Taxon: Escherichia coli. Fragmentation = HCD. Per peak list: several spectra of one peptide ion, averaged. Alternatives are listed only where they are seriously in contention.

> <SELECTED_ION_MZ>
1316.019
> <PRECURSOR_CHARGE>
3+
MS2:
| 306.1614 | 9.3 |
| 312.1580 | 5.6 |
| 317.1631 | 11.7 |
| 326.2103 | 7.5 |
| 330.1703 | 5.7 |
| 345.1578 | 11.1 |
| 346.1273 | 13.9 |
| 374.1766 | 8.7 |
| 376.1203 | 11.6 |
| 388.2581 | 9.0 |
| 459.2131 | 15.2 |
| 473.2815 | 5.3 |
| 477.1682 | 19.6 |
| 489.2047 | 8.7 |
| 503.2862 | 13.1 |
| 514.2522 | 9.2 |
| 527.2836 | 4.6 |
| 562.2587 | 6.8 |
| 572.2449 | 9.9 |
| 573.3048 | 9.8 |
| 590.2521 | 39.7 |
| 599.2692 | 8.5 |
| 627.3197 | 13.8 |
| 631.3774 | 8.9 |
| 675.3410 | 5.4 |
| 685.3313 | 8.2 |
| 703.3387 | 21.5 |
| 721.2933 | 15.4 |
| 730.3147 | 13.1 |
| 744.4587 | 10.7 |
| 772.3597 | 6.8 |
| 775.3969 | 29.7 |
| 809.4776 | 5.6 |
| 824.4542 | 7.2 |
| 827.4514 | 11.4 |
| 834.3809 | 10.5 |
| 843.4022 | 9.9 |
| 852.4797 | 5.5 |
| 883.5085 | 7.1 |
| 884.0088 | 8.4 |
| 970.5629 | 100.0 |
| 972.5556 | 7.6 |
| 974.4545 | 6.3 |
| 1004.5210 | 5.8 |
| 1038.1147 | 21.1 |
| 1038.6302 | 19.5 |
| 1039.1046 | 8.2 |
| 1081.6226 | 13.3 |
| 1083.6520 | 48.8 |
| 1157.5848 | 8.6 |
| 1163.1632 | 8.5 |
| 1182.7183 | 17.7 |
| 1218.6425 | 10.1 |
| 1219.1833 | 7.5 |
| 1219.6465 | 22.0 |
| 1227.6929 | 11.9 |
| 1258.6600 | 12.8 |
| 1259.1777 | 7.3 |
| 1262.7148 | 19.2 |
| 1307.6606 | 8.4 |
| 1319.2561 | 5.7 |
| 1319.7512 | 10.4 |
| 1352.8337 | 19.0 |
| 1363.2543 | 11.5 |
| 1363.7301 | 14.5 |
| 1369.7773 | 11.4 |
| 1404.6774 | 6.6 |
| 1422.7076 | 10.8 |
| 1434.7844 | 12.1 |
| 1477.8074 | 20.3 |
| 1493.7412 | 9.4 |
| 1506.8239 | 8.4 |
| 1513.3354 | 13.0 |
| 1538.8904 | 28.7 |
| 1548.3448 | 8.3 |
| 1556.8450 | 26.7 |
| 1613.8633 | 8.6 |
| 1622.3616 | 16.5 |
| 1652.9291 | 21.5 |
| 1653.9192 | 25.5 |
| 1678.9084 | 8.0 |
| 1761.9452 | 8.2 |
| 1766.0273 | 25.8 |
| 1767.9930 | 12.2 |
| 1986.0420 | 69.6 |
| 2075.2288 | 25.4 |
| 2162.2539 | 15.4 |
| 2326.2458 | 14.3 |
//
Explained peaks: 388.26 = y3, 503.29 = y4, 631.38 = y5, 744.46 = y6, 970.56 = y8, 1083.65 = y9, 1182.72 = y10, 1352.83 = y12, 1538.89 = y14, 1652.93 = y15, 1766.03 = y16, 883.51 = y16^2, 2075.23 = y19, 1038.11 = y19^2, 2162.25 = y20, 1081.62 = y20^2, 1163.16 = y21^2, 1262.71 = y23^2, 1319.26 = y24^2, 1369.78 = y25^2, 1477.81 = y27^2, 1513.34 = y28^2, 1556.85 = y29^2, 1622.36 = y30^2, 1678.91 = y31^2, 330.17 = b3, 459.21 = b4, 590.25 = b5, 703.34 = b6, 834.38 = b7, 1548.34 = y29-NH3^2, 1613.86 = y30-NH3^2, 312.16 = b3-H2O, 572.24 = b5-H2O, 685.33 = b6-H2O, 562.26 = a5, 675.34 = a6, 346.13 = internal TDE, 374.18 = internal EML, 376.12 = internal DEM, 477.17 = internal TDEM, 489.20 = internal DEML, 884.01 = y16^2 isotope, 1038.63 = y19^2 isotope, 1319.75 = y24^2 isotope, 1653.92 = y15 isotope
Putative peptide: ITDEMLMSASETLAQYSPLVLNGEGLVLPELKDIQK, probability 0.99
Modifications: none
Elemental formula: C174H289N41O58S2
Monoisotopic mass: 3945.0367 Da
Explained intensity: 62%
Backbone bonds with an ion: 24 of 35
Order not shown by the fragments: I1-D3, S10-E11, A14-Q15, P18-V20, G23-E24, G25-L26, P29-E30, I34-K36